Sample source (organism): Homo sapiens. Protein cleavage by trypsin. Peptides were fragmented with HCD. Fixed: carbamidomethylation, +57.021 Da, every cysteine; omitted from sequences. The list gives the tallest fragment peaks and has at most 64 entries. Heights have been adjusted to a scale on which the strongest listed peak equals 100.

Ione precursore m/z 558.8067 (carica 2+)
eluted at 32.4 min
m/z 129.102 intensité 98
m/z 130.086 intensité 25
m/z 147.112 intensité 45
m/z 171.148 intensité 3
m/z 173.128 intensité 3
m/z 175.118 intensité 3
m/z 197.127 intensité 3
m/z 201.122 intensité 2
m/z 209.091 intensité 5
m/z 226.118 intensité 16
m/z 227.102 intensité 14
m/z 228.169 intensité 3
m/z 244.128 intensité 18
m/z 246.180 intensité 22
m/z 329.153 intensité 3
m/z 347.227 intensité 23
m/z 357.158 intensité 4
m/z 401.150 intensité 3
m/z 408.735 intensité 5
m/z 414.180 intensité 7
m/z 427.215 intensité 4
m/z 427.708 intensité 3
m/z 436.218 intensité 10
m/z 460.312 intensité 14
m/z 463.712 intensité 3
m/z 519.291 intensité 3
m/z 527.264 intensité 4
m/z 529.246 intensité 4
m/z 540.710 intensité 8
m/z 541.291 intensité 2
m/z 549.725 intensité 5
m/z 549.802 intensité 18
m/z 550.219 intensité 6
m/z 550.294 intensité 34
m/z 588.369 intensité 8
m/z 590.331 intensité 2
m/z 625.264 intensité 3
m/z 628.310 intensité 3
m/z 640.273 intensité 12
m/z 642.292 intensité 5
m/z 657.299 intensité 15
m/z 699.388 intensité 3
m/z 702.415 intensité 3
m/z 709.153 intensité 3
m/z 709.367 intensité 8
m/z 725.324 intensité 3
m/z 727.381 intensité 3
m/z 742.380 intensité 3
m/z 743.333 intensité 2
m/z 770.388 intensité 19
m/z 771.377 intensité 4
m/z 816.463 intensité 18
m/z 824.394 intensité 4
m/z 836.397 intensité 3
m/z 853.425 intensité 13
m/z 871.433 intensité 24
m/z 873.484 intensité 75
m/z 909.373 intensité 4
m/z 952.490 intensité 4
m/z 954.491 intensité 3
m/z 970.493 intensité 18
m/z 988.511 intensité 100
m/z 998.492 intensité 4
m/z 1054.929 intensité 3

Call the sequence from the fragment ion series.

The precursor appears at m/z 558.8067 with charge 2+; its neutral mass is 1115.599 Da.

y series (read from the C-terminus; start 19.018, water plus a proton):
y1 147.112: +128.094 = K
y2 246.180: +99.068 = V
y3 347.227: +101.047 = T
y4 460.312: +113.085 = L/I
y5 588.369: +128.057 = Q
y7 816.463: +228.094 = a gap that fits D + L/I, or E + V, or M + P, or N + N (order open)
y8 873.484: +57.021 = G
y9 988.511: +115.027 = D
Spacing between the final y ion and MH+: 128.10 = K

b fragments, read from the N-terminus, starting with one proton (1.007):
b2 244.128: +243.121 = a gap that fits D + K, or G + W, or R + S (order open)
b ion 529.246: +285.118 = a gap that this step does not resolve
b ion 657.299: +128.053 = Q
b ion 770.388: +113.089 = L/I
b ion 871.433: +101.045 = T
b ion 970.493: +99.060 = V
The last b ion falls 128.10 short of MH+ minus water, which corresponds to K

Result: KDG[228.094 Da]QLTVK, incomplete where a mass is shown. Mass does not tell L from I, so L stands for either.

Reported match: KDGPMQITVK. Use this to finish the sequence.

228.094: PM, 228.093 by calculation
Calculated mass 1115.601 Da; observed 1115.599 Da.

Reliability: very strong
Ion assignments: 129.102 (y1-H2O), 130.086 (y1-NH3), 147.112 (y1), 173.128 (int. TV-CO), 201.122 (int. TV), 226.118 (b2-H2O), 227.102 (b2-NH3), 228.169 (y2-H2O), 244.128 (b2), 246.180 (y2), 329.153 (b6 2+), 347.227 (y3), 357.158 (int. PMQ), 401.150 (int. DGPM), 408.735 (y7 2+), 414.180 (int. GPMQ), 427.215 (b8-H2O 2+), 427.708 (b8-NH3 2+), 436.218 (b8 2+), 460.312 (y4), 529.246 (b5), 549.802 (precursor-H2O 2+), 550.294 (precursor-NH3 2+), 588.369 (y5), 640.273 (b6-NH3), 657.299 (b6), 770.388 (b7), 816.463 (y7), 853.425 (b8-H2O), 871.433 (b8), 873.484 (y8), 952.490 (b9-H2O), 970.493 (b9), 988.511 (y9)